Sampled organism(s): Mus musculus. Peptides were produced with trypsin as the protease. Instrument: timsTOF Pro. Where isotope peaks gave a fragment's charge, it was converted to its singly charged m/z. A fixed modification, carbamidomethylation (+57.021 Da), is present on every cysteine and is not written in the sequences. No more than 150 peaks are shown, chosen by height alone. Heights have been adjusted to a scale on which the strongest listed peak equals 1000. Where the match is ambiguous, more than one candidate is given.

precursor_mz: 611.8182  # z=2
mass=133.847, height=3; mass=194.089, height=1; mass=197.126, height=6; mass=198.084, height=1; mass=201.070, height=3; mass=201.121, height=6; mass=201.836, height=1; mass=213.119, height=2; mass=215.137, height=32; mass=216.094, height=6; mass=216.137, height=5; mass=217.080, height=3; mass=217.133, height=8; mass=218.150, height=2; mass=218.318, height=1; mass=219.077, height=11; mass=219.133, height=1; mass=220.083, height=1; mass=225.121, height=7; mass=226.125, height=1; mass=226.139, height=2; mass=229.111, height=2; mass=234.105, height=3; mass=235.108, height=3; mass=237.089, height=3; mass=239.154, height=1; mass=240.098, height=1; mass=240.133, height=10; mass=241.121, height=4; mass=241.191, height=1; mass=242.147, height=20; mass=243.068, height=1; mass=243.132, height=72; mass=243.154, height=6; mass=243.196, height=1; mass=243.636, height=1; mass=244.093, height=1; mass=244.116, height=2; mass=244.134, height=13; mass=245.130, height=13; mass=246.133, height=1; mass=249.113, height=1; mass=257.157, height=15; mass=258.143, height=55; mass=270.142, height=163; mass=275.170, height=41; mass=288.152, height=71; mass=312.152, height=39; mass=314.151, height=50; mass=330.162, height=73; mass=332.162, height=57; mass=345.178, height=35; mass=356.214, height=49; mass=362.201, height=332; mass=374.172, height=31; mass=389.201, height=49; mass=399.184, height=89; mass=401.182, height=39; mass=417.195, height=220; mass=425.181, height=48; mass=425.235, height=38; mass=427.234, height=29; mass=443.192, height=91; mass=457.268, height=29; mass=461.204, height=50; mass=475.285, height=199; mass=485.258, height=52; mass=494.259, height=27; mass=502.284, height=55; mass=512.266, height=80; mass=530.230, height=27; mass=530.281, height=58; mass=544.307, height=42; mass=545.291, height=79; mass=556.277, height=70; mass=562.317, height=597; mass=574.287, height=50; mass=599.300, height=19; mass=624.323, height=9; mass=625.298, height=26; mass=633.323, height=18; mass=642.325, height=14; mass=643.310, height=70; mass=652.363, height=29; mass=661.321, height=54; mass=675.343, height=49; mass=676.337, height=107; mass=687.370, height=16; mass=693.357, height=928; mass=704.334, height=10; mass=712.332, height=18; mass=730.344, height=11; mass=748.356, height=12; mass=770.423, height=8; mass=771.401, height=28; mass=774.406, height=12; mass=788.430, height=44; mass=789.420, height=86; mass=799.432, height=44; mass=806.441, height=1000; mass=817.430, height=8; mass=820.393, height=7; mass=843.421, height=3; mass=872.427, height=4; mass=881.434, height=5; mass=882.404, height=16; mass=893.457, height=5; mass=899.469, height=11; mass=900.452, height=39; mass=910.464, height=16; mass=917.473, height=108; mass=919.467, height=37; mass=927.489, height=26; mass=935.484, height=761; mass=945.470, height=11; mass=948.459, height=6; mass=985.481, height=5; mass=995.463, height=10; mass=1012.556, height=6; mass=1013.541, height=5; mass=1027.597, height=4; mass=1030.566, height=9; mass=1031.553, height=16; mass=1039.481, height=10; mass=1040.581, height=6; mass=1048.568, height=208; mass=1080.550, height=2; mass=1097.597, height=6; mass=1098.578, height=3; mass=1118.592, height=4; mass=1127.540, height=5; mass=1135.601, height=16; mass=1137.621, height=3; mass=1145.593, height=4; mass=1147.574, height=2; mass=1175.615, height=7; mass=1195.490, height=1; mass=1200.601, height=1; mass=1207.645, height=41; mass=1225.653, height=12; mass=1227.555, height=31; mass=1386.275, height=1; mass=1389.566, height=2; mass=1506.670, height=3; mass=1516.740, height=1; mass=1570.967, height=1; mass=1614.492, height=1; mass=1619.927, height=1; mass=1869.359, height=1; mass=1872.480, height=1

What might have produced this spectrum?
SSLELMSLSQK [high]

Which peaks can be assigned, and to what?
201.070 [internal-MS-H2O], 201.121 [internal-SL], 215.137 [internal-LE-CO], 219.077 [internal-MS], 220.083 [internal-MS 13C], 225.121 [internal-LE-H2O], 226.125 [internal-LE-H2O 13C], 243.132 [internal-LE], 245.130 [internal-LM], 246.133 [internal-LM 13C], 258.143 [y2-NH3], 270.142 [b3-H2O], 275.170 [y2], 288.152 [b3], 312.152 [internal-SLE-H2O], 314.151 [internal-LMS-H2O], 330.162 [internal-SLE], 332.162 [internal-LMS], 345.178 [y3-NH3], 356.214 [internal-LEL], 362.201 [y3], 374.172 [internal-ELM], 389.201 [a4], 399.184 [b4-H2O], 417.195 [b4], 461.204 [internal-ELMS], 475.285 [y4], 502.284 [a5], 512.266 [b5-H2O], 530.281 [b5], 544.307 [y5-H2O], 545.291 [y5-NH3], 562.317 [y5], 633.323 [a6], 643.310 [b6-H2O], 661.321 [b6], 675.343 [y6-H2O], 676.337 [y6-NH3], 693.357 [y6], 730.344 [b7-H2O], 748.356 [b7], 788.430 [y7-H2O], 789.420 [y7-NH3], 806.441 [y7], 843.421 [b8-H2O], 917.473 [y8-H2O], 935.484 [y8], 948.459 [b9], 1030.566 [y9-H2O], 1048.568 [y9], 1135.601 [y10]

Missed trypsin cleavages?
None were missed.

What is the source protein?
Carboxylesterase 5A (Ces5a, Q6AW46), residues 296 to 306.

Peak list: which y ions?
y2, y3, y4, y5, y6, y7, y8, y9 and y10.

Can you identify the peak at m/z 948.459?
mz=948.459; ion=b9; description=the first 9 residues (SSLELMSLS), charge 1+